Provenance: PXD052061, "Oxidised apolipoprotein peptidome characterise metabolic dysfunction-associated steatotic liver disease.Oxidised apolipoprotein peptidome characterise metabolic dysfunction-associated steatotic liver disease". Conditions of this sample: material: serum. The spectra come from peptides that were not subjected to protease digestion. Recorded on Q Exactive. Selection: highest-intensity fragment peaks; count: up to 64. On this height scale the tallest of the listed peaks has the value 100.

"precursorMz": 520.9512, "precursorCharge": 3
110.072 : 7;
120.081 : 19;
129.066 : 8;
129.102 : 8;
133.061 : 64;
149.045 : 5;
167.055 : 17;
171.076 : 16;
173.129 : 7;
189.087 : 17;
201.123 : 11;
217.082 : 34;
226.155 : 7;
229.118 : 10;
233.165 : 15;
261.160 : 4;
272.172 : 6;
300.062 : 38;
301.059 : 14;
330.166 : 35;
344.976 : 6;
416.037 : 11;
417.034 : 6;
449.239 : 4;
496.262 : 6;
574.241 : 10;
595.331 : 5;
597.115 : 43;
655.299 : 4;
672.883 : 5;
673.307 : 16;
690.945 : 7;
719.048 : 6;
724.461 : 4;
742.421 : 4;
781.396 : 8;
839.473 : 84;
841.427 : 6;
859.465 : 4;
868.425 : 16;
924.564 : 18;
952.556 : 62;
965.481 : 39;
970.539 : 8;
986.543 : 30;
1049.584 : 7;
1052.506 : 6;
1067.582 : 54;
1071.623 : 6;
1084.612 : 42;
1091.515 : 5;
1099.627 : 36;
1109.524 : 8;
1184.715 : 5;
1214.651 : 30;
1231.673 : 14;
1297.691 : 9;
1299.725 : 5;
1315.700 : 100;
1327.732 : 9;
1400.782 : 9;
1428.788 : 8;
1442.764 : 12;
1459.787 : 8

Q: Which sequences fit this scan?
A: TDLFPKTRIQDLN (prob. 0.99)

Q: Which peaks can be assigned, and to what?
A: y(1) at 133.061, y(7) at 859.465, y(9) at 1084.612, y(10) at 1231.673, y(11)(2+) at 672.883, y(12) at 1459.787, b(2) at 217.082, b(3) at 330.166, b(11) at 1315.700, b(12) at 1428.788, y(2)-NH3 at 229.118, y(8)-NH3 at 970.539, y(9)-NH3 at 1067.582, y(10)-NH3 at 1214.651, y(11)-NH3 at 1327.732, y(12)-NH3 at 1442.764, b(11)-H2O at 1297.691, a(2) at 189.087, a(12) at 1400.782, int PK at 226.155, int LF-CO at 233.165, int LF at 261.160, Imm-F at 120.081

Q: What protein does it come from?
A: Serglycin (SRGN, P10124), residues 72 to 84.

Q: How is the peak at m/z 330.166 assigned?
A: m/z 330.166 = b(3); the first 3 residues (TDL), charge 1+.

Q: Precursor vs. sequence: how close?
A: Expected m/z 520.9509; deviation +0.6 ppm.